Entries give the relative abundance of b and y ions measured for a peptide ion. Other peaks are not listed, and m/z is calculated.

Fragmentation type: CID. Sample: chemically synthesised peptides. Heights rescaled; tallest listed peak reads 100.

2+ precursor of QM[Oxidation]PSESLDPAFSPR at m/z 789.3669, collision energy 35
272.172, 4% (y(2))
276.101, 7% (b(2))
359.204, 19% (y(3))
373.154, 1% (b(3))
395.198, 1% (y(7)^2)
460.186, 1% (b(4))
495.256, 1% (y(9)^2)
506.272, 5% (y(4))
577.309, 2% (y(5))
589.229, 3% (b(5))
603.293, 2% (y(11)^2)
651.820, 41% (y(12)^2)
674.362, 100% (y(6))
676.261, 5% (b(6))
725.338, 3% (y(13)^2)
789.345, 1% (b(7))
789.389, 1% (y(7))
902.473, 11% (y(8))
904.372, 16% (b(8))
989.505, 25% (y(9))
1001.424, 1% (b(9))
1072.462, 1% (b(10))
1118.548, 4% (y(10))
1205.580, 1% (y(11))
1219.530, 4% (b(11))
1302.632, 54% (y(12))
1306.562, 1% (b(12))
1403.615, 1% (b(13))
1449.668, 1% (y(13))

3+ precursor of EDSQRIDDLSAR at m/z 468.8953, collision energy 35
167.098, 2% (y(3)^2)
175.119, 5% (y(1))
223.640, 7% (y(4)^2)
245.077, 3% (b(2))
246.156, 16% (y(2))
281.153, 11% (y(5)^2)
308.638, 1% (b(5)^2)
333.188, 100% (y(3))
338.667, 8% (y(6)^2)
395.209, 21% (y(7)^2)
422.693, 5% (b(7)^2)
446.272, 32% (y(4))
460.167, 47% (b(4))
473.259, 11% (y(8)^2)
480.207, 2% (b(8)^2)
536.749, 3% (b(9)^2)
537.289, 14% (y(9)^2)
561.299, 47% (y(5))
580.805, 18% (y(10)^2)
615.784, 2% (b(11)^2)
616.269, 1% (b(5))
638.318, 12% (y(11)^2)
676.326, 50% (y(6))
729.353, 1% (b(6))
789.410, 7% (y(7))
959.406, 1% (b(8))
1073.570, 1% (y(9))

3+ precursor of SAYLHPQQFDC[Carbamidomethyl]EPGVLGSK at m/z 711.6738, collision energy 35
234.145, 3% (y(2))
252.163, 2% (y(5)^2)
286.645, 3% (b(5)^2)
291.166, 8% (y(3))
322.140, 7% (b(3))
329.200, 17% (y(7)^2)
335.171, 1% (b(6)^2)
393.721, 4% (y(8)^2)
399.201, 4% (b(7)^2)
404.250, 15% (y(4))
435.224, 5% (b(4))
463.230, 10% (b(8)^2)
473.737, 26% (y(9)^2)
503.319, 4% (y(5))
531.250, 9% (y(10)^2)
536.764, 11% (b(9)^2)
560.340, 14% (y(6))
572.283, 16% (b(5))
594.278, 45% (b(10)^2)
604.784, 15% (y(11)^2)
657.393, 100% (y(7))
668.814, 25% (y(12)^2)
669.336, 15% (b(6))
674.293, 31% (b(11)^2)
732.843, 3% (y(13)^2)
738.814, 22% (b(12)^2)
781.369, 18% (y(14)^2)
786.436, 29% (y(8))
787.341, 15% (b(13)^2)
797.394, 15% (b(7))
815.851, 4% (b(14)^2)
849.899, 8% (y(15)^2)
865.386, 26% (b(15)^2)
921.928, 16% (b(16)^2)
925.453, 17% (b(8))
946.466, 26% (y(9))
950.438, 8% (b(17)^2)
987.973, 41% (y(17)^2)
993.954, 11% (b(18)^2)
1023.491, 6% (y(18)^2)
1061.493, 17% (y(10))
1072.521, 7% (b(9))
1187.548, 9% (b(10))
1208.562, 5% (y(11))
1336.620, 1% (y(12))
1347.579, 2% (b(11))
1476.621, 4% (b(12))
1561.732, 1% (y(14))

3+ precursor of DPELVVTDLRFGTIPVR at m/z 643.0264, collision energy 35
186.124, 1% (y(3)^2)
213.087, 3% (b(2))
274.187, 1% (y(2))
293.190, 1% (y(5)^2)
342.130, 15% (b(3))
371.240, 4% (y(3))
395.235, 1% (y(7)^2)
455.214, 23% (b(4))
473.285, 5% (y(8)^2)
484.324, 3% (y(4))
529.827, 38% (y(9)^2)
554.282, 30% (b(5))
569.809, 20% (b(10)^2)
585.372, 6% (y(5))
587.341, 16% (y(10)^2)
637.864, 4% (y(11)^2)
643.343, 1% (b(11)^2)
653.350, 9% (b(6))
671.854, 3% (b(12)^2)
687.399, 91% (y(12)^2)
722.378, 5% (b(13)^2)
736.933, 100% (y(13)^2)
754.398, 6% (b(7))
778.920, 5% (b(14)^2)
789.462, 8% (y(7))
793.475, 33% (y(14)^2)
827.446, 3% (b(15)^2)
857.996, 10% (y(15)^2)
869.425, 8% (b(8))
906.523, 2% (y(16)^2)
945.563, 2% (y(8))
982.509, 2% (b(9))
1058.647, 1% (y(9))
1138.610, 2% (b(10))
1173.674, 1% (y(10))
1373.790, 1% (y(12))
1443.748, 1% (b(13))

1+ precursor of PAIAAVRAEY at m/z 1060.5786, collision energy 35
311.124, 2% (y(2))
353.218, 5% (b(4))
382.161, 1% (y(3))
424.255, 13% (b(5))
523.324, 9% (b(6))
538.262, 5% (y(4))
637.330, 7% (y(5))
679.425, 30% (b(7))
708.367, 6% (y(6))
750.462, 10% (b(8))
779.405, 5% (y(7))
879.505, 100% (b(9))
892.489, 3% (y(8))
963.526, 3% (y(9))

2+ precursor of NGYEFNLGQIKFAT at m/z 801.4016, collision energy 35
335.135, 9% (b(3))
338.171, 4% (y(3))
439.261, 1% (y(8)^2)
464.178, 6% (b(4))
466.266, 29% (y(4))
496.282, 1% (y(9)^2)
569.816, 1% (y(10)^2)
579.350, 14% (y(5))
611.246, 7% (b(5))
632.820, 3% (b(11)^2)
634.338, 1% (y(11)^2)
706.354, 32% (b(12)^2)
707.409, 8% (y(6))
715.869, 10% (y(12)^2)
725.289, 10% (b(6))
741.872, 100% (b(13)^2)
744.380, 4% (y(13)^2)
764.430, 25% (y(7))
838.373, 12% (b(7))
877.514, 10% (y(8))
895.394, 2% (b(8))
991.557, 13% (y(9))
1023.453, 10% (b(9))
1136.537, 36% (b(10))
1138.625, 17% (y(10))
1264.632, 21% (b(11))
1267.668, 14% (y(11))
1411.700, 5% (b(12))
1430.731, 1% (y(12))
1482.738, 1% (b(13))
1487.753, 1% (y(13))

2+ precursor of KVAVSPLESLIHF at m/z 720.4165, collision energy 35
228.171, 2% (b(2))
291.684, 1% (b(6)^2)
299.208, 3% (b(3))
303.145, 26% (y(2))
348.226, 1% (b(7)^2)
373.198, 1% (y(6)^2)
398.276, 16% (b(4))
416.229, 5% (y(3))
456.263, 1% (b(9)^2)
478.266, 4% (y(8)^2)
485.308, 14% (b(5))
512.805, 1% (b(10)^2)
521.782, 3% (y(9)^2)
529.313, 3% (y(4))
569.348, 1% (b(11)^2)
571.316, 1% (y(10)^2)
582.361, 1% (b(6))
606.835, 2% (y(11)^2)
616.345, 13% (y(5))
637.877, 100% (b(12)^2)
656.369, 5% (y(12)^2)
695.445, 4% (b(7))
745.388, 3% (y(6))
824.488, 15% (b(8))
858.472, 2% (y(7))
911.520, 3% (b(9))
955.525, 58% (y(8))
1024.604, 14% (b(10))
1042.557, 65% (y(9))
1137.688, 76% (b(11))
1141.625, 15% (y(10))
1212.662, 43% (y(11))
1274.747, 1% (b(12))
1311.731, 19% (y(12))